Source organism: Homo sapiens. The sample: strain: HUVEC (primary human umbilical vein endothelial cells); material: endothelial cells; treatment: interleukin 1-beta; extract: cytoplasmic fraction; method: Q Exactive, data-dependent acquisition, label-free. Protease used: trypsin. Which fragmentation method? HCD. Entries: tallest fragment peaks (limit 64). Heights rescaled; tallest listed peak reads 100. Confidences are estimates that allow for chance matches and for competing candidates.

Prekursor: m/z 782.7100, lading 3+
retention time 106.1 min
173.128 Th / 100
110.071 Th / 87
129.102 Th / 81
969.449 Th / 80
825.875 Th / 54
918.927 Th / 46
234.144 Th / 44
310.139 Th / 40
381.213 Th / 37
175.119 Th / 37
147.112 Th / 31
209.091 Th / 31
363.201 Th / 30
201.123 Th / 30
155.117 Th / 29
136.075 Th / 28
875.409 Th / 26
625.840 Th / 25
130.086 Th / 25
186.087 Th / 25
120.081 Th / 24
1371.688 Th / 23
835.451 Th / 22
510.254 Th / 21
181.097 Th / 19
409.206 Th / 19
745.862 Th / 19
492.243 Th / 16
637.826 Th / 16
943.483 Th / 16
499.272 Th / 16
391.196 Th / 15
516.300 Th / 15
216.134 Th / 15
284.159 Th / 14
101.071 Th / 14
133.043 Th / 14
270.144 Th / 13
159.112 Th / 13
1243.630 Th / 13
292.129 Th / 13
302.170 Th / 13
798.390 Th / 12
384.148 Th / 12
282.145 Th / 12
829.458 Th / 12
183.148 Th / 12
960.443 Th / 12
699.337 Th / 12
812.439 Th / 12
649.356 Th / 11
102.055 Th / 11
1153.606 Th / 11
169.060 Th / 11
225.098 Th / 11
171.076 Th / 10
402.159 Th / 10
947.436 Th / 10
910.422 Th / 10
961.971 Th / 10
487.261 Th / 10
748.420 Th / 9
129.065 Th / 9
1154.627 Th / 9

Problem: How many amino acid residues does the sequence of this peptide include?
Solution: Peptide length = 21 residues.

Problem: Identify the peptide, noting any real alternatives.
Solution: [Gln->pyro-Glu]-QPTVTSVC[Carbamidomethyl]SETSQELAEGQRR [good]

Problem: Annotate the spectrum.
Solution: 175.12: y1, 516.30: y4, 829.46: y7, 637.83: y11 2+, 745.86: y13 2+, 825.88: y14 2+, 875.41: y15 2+, 918.93: y16 2+, 969.45: y17 2+, 209.09: b2, 310.14: b3, 409.21: b4, 510.25: b5, 499.27: y4-NH3, 812.44: y7-NH3, 910.42: y16-NH3 2+, 960.44: y17-H2O 2+, 292.13: b3-H2O, 391.20: b4-H2O, 492.24: b5-H2O, 181.10: a2, 282.15: a3, 381.21: a4, 284.16: int. TVT-H2O, 302.17: int. TVT, 101.07: imm. Q, 102.06: imm. E, 133.04: imm. C(cam)

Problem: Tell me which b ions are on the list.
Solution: b2, b3, b4 and b5.